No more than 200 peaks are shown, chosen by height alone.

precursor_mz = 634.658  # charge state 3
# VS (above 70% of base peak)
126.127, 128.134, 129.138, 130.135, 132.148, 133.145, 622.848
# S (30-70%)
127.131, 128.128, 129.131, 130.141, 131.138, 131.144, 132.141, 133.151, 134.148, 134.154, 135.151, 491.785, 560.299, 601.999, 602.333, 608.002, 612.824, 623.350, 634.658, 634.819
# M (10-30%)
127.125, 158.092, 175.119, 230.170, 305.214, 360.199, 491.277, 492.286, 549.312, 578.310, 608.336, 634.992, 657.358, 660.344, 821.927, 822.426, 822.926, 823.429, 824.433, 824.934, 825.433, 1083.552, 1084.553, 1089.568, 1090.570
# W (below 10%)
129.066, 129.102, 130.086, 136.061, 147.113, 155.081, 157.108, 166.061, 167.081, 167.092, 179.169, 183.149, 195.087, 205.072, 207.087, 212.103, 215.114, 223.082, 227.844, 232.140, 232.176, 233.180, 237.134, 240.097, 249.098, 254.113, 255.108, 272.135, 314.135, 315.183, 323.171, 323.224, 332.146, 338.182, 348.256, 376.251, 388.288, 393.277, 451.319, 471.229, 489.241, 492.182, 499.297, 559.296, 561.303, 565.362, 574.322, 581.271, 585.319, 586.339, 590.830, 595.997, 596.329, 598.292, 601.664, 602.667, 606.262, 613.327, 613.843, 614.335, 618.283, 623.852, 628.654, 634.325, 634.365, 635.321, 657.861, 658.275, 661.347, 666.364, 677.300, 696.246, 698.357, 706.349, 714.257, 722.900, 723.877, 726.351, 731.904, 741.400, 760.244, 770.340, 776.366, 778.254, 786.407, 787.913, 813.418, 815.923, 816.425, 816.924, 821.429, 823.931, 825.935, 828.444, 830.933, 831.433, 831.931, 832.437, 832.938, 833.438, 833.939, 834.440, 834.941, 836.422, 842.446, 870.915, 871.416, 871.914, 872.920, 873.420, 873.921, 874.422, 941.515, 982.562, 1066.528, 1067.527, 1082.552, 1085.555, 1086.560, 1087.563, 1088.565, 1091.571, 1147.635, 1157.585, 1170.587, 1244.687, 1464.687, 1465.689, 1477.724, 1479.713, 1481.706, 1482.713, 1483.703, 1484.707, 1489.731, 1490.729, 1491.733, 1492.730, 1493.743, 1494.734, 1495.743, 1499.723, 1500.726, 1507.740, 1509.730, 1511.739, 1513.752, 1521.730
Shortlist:
1. (+304.21)-ADS(+79.97)PPK(+304.21)EEQGR, 99%
PTMs: a TMTpro tag on the N-terminus, phosphorylation on S3 and a TMTpro tag on K6; Chemical formula: C65[13C]14H131N18[15N]4O29P; Monoisotopic mass: 1900.9541 Da; Intensity explained: 64%; Backbone bonds with an ion: 9 of 10; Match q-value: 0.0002; Precursor neutral mass: 1900.952 Da; Residues the ladder does not order: P5-K6
Peaks accounted for: 175.119 y1, 232.140 y2, 360.199 y3, 489.241 y4, 618.283 y5, 1147.635 y7, 574.322 y7++, 1244.687 y8, 622.848 y8++, 706.349 y9++, 376.251 b1, 491.277 b2, 658.275 b3, 157.108 y1-H2O, 158.092 y1-NH3, 215.114 y2-NH3, 471.229 y4-H2O, 613.843 y8-H2O++, 614.335 y8-NH3++, 560.299 b3-H3PO4, 698.357 b7-H2O++, 722.900 b8-H3PO4++, 348.256 a1, 601.999 precursor-H3PO4+++, 628.654 precursor-H2O+++, 634.658 precursor+++, 305.214 intact tag, 126.127 reporter ion, 127.125 reporter ion, 127.131 reporter ion, 128.128 reporter ion, 128.134 reporter ion, 129.131 reporter ion, 129.138 reporter ion, 130.135 reporter ion, 130.141 reporter ion, 131.138 reporter ion, 131.144 reporter ion, 132.141 reporter ion, 132.148 reporter ion, 133.145 reporter ion, 133.151 reporter ion, 134.148 reporter ion, 134.154 reporter ion, 135.151 reporter ion, 561.303 b3-H3PO4 13C, 602.333 precursor-H3PO4+++ 13C, 602.667 precursor-H3PO4+++ 13C2, 623.350 y8++ 13C, 623.852 y8++ 13C2, 634.992 precursor+++ 13C, 635.321 precursor+++ 13C2

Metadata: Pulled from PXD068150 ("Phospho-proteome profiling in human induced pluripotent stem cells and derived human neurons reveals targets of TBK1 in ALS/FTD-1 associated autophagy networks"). The sample under study is from Homo sapiens. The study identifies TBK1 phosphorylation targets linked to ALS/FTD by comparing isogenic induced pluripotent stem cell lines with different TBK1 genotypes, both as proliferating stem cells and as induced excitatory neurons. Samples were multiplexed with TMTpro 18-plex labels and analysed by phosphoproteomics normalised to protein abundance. The sample: method: TMTpro 18-plex, Orbitrap HCD MS2. Protein digestion was performed with trypsin. The method of fragmentation was HCD.